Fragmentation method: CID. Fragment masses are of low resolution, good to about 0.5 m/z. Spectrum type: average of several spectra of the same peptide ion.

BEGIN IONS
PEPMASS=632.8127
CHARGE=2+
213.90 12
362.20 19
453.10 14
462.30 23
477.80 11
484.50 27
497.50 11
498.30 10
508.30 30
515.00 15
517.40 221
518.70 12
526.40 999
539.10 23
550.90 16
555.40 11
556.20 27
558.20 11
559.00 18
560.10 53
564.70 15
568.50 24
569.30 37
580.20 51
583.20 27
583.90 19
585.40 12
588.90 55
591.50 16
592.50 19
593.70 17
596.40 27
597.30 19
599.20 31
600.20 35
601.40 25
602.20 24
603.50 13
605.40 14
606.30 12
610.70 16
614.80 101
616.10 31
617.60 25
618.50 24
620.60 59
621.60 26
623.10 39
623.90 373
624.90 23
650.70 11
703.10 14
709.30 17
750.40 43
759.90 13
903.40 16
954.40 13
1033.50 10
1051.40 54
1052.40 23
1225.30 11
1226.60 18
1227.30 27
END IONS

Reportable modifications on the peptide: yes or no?
None.

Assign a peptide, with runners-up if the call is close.
VNPGFGHGHSQK
Estimated confidence: 0.99
Competing matches: none

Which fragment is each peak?
556.20  y5
750.40  y7
1051.40  y10
526.40  y10++
583.20  y11++
539.10  y5-NH3
517.40  y10-H2O++
623.90  precursor-H2O++
1052.40  y10 iso1

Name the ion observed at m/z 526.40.
The peak at m/z 526.40 is y10++: the last 10 residues (PGFGHGHSQK), charge 2+.